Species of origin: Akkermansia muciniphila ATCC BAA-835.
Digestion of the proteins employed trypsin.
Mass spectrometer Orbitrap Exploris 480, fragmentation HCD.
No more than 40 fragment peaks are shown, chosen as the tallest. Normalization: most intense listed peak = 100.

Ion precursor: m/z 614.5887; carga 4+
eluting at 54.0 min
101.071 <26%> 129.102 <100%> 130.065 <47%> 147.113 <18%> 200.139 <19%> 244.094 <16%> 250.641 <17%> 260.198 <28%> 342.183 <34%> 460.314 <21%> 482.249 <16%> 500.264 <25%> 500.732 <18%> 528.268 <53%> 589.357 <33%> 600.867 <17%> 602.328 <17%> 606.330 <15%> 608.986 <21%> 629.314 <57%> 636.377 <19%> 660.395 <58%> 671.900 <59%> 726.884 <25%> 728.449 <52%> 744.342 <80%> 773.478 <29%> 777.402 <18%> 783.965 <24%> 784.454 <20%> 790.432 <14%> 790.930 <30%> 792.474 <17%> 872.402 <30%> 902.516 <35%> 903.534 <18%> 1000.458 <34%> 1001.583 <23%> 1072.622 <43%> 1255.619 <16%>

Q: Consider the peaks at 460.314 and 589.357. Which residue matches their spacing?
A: gap=129.043; residue=glutamate (E); residue mass=129.043

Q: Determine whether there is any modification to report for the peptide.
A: No reportable modification.

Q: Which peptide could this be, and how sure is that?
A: RGQWTDQQLAAKAVELAESILK, 0.99

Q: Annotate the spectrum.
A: 147.113 = y1 | 260.198 = y2 | 460.314 = y4 | 589.357 = y5 | 660.395 = y6 | 773.478 = y7 | 902.516 = y8 | 1001.583 = y9 | 1072.622 = y10 | 600.867 = y11^2 | 636.377 = y12^2 | 671.900 = y13^2 | 728.449 = y14^2 | 792.474 = y15^2 | 342.183 = b3 | 528.268 = b4 | 629.314 = b5 | 744.342 = b6 | 872.402 = b7 | 1000.458 = b8 | 500.732 = b8^2 | 1255.619 = b11 | 777.402 = b14^2 | 129.102 = y1-H2O | 783.965 = y15-NH3^2 | 200.139 = int(AK) | 244.094 = int(DQ) | 101.071 = immonium Q

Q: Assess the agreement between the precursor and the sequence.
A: Calculation gives m/z 614.5880, hence an error of +1.1 ppm.

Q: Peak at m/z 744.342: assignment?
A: The signal at m/z 744.342 is annotated b6: the first 6 residues (RGQWTD), charge 1+.